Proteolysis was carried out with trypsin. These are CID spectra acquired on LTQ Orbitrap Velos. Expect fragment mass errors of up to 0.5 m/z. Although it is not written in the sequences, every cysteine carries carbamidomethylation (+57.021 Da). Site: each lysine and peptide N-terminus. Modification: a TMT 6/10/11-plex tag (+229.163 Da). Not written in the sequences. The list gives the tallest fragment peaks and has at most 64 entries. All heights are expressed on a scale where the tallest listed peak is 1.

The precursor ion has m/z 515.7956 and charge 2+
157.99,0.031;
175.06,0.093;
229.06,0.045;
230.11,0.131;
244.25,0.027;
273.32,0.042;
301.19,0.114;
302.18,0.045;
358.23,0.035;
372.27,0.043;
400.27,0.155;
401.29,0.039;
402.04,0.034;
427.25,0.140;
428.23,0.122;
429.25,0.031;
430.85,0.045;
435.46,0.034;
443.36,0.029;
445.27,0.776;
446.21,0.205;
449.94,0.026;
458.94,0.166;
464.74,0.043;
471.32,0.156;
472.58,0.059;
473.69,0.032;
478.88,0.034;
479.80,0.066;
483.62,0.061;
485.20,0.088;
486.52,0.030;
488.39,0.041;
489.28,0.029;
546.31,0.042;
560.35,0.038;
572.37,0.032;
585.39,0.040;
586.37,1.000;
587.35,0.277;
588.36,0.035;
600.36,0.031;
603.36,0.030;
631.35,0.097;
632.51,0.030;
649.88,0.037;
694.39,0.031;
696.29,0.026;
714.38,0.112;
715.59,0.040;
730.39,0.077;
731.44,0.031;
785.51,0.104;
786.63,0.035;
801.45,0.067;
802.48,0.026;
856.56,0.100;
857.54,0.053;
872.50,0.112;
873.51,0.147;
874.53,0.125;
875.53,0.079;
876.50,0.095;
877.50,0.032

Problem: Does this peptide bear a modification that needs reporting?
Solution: Nope.

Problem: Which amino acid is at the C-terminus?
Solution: R, that is, arginine.

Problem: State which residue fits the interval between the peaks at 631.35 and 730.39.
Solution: The difference is 99.04, which corresponds to valine (V), residue mass 99.07.

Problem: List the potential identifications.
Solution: AVADQAAR
Estimated confidence: 99%

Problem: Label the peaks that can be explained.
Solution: {"y1": 175.06, "y4": 445.27, "y5": 560.35, "y6": 631.35, "y7": 730.39, "b1": 301.19, "b2": 400.27, "b3": 471.32, "b4": 586.37, "b5": 714.38, "b6": 785.51, "b7": 856.56, "y4-18": 427.25, "a1": 273.32, "a2": 372.27, "a3": 443.36, "b2 13C": 401.29, "y4 13C": 446.21, "b4 13C": 587.35, "y6 13C": 632.51, "y7 13C": 731.44, "b6 13C": 786.63, "b7 13C": 857.54}

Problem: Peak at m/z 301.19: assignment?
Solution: The signal at m/z 301.19 is annotated b1: the first residue (A), charge 1+.